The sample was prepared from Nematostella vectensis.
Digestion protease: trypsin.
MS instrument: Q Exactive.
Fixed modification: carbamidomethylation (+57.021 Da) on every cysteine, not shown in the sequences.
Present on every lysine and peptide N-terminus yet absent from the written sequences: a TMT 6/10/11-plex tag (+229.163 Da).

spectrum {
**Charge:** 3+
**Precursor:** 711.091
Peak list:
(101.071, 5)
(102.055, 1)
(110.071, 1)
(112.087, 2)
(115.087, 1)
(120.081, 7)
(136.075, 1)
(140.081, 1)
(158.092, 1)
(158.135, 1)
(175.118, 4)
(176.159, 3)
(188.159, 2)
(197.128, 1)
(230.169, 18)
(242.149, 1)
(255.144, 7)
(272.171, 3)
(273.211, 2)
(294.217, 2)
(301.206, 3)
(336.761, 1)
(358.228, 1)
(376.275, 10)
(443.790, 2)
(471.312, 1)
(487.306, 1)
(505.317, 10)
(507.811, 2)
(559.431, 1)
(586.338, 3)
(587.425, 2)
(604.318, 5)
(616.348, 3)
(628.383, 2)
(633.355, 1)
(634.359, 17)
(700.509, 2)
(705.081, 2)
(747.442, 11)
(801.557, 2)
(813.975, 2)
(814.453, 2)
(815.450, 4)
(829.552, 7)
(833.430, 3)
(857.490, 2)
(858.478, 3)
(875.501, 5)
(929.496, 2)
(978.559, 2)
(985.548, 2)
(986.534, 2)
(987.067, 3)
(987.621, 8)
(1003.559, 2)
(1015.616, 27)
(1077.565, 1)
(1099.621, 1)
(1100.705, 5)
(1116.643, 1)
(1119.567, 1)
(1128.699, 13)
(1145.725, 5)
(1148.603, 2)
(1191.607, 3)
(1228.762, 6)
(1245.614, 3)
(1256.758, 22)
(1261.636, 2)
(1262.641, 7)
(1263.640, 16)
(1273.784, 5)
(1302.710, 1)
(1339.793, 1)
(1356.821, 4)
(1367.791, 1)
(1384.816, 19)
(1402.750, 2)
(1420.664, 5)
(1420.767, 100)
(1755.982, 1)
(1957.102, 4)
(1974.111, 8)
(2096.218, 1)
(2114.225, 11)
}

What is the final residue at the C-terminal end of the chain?
K (lysine).

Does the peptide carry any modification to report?
Modifications to report: none.

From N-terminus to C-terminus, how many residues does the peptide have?
Its length is 12 residues.

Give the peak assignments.
1015.616 is b5, 1256.758 is b7, 1384.816 is b8, 230.169 is whole tag, 634.359 is y3, 1128.699 is b6, 747.442 is y4, 376.275 is y1, 505.317 is y2, 987.621 is a5, 829.552 is b3, 1228.762 is a7, 875.501 is y5, 101.071 is Imm-Q, 1100.705 is a6, 1356.821 is a8, 858.478 is y5-NH3, 616.348 is y3-H2O, 857.490 is y5-H2O, 986.534 is y6-NH3, 587.425 is b1, 294.217 is b1 2+, 985.548 is y6-H2O, 1003.559 is y6, 443.790 is b4 2+, 705.081 is precursor-H2O 3+, 801.557 is a3, 700.509 is b2, 813.975 is b10 2+, 1367.791 is b8-NH3, 559.431 is a1, 102.055 is Imm-E, 1755.982 is b11, 487.306 is y2-H2O, 1116.643 is y7, 1302.710 is y9, 1099.621 is y7-NH3

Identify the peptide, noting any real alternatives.
KLEGELQQIEEK (0.99)

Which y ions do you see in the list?
y1, y2, y3, y4, y5, y6, y7 and y9.

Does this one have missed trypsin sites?
1 in total, after K1.